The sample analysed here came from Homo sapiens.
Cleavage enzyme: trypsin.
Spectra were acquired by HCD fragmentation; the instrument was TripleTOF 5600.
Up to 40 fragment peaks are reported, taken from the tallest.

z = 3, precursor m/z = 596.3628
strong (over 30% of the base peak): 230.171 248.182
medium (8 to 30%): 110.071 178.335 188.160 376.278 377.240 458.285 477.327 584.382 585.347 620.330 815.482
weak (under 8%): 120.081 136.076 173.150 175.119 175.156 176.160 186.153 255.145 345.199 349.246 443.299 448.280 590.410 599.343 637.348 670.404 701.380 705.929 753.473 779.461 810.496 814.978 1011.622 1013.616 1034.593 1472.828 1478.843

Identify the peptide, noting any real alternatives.
1. [+229.1629]-FAGDK[+229.1629]GYLTK[+229.1629] (99%)

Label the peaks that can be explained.
376.28 -> y1, 477.33 -> y2, 590.41 -> y3, 753.47 -> y4, 810.50 -> y5, 584.38 -> y6²⁺, 670.40 -> y8²⁺, 705.93 -> y9²⁺, 377.24 -> b1, 448.28 -> b2, 620.33 -> b4, 1034.59 -> b6, 599.34 -> b7²⁺, 349.25 -> a1, 120.08 -> immonium F, 136.08 -> immonium Y, 230.17 -> cleaved tag

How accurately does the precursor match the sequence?
theoretical_mz=596.3605; error=+3.8 ppm.